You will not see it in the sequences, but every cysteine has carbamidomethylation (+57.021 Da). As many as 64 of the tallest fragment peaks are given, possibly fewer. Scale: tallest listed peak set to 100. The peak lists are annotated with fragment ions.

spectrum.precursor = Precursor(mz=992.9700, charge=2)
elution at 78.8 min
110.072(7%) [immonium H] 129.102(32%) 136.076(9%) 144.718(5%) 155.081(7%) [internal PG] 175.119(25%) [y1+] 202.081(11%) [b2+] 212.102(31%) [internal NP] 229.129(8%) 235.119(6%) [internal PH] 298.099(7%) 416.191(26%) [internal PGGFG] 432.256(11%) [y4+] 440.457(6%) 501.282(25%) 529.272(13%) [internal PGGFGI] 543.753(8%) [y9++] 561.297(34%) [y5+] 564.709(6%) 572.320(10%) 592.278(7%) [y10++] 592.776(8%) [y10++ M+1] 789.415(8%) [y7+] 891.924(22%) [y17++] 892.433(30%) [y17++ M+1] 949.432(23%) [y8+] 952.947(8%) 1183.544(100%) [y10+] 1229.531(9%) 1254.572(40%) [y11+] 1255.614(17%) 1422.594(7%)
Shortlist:
  SNPGGFGIAPHCLDEGTVR picked at isotope +1 [highly likely, 90%]
Mods: only the fixed ones | Formula: C84H130N26O28S | Cleavages seen: 9 of 18 | From protein: Centromere protein V (CENPV, Q7Z7K6) | Organism: Homo sapiens | Precursor neutral mass: 1983.925 Da (M+1 peak) | Residues the ladder does not order: S1-N2, P3-I8, L13-D14, G16-V18

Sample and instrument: The sample originates from Homo sapiens. Experimental condition: strain: HUVEC (primary human umbilical vein endothelial cells); material: endothelial cells; treatment: interleukin 1-beta; extract: nuclear protein fraction; method: label-free DDA, Q Exactive. Protease for the digest: trypsin. Method used for fragmentation: HCD.